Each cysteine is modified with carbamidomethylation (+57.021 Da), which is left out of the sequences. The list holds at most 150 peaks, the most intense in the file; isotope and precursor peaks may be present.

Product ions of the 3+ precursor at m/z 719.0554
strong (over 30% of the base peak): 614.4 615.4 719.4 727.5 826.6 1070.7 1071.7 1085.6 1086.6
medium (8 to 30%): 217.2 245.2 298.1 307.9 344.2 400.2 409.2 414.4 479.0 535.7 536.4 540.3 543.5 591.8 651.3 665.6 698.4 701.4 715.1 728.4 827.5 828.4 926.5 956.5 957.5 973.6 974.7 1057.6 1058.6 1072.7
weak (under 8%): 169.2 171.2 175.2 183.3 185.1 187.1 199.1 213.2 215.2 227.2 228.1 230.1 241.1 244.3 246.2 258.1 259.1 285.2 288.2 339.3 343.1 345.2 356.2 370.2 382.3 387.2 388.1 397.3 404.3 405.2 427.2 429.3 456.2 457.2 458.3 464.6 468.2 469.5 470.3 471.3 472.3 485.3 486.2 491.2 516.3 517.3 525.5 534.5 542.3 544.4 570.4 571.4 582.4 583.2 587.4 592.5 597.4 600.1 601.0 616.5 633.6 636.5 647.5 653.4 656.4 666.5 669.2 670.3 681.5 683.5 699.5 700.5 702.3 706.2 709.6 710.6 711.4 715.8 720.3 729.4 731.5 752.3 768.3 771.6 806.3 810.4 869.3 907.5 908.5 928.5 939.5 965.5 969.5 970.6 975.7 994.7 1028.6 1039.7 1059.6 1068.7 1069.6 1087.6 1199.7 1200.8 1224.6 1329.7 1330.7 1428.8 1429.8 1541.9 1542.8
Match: RKGEVQEEEPFVLPLTQR - firm
Modifications: none | Share of listed intensity explained: 48% | Bond coverage: 14 of 17 | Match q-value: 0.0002 | Species: Homo sapiens | Neutral mass: 2154.144 Da
Explained peaks: y1 (175.2) | y3 (404.3) | y4 (517.3) | y5 (614.4) | y5(2+) (307.9) | y6 (727.5) | y7 (826.6) | y8 (973.6) | y9 (1070.7) | y9(2+) (535.7) | y10 (1199.7) | y15(2+) (907.5) | b4 (471.3) | b5 (570.4) | b6 (698.4) | b7(2+) (414.4) | b8 (956.5) | b8(2+) (479.0) | b9 (1085.6) | b9(2+) (543.5) | b10(2+) (591.8) | b11 (1329.7) | b11(2+) (665.6) | b12 (1428.8) | b12(2+) (715.1) | b13 (1541.9) | y5-NH3 (597.4) | b8-NH3 (939.5) | b5 13C (571.4) | y5 13C (615.4) | b6 13C (699.5) | y6 13C (728.4) | b8 13C (957.5) | y8 13C (974.7) | y9 13C (1071.7) | b9 13C (1086.6) | y10 13C (1200.8) | b11 13C (1330.7) | b13 13C (1542.8)

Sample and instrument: The biological material was derived from Homo sapiens. Recorded for this sample: material: skeletal muscle biopsy; clinical group: healthy (no neuromuscular disorder); extract: whole tissue protein lysate, tryptic digest. The digesting enzyme was trypsin. The instrument in this experiment was Orbitrap Fusion Lumos; ions were fragmented by HCD. Expect fragment mass errors of up to 0.5 m/z.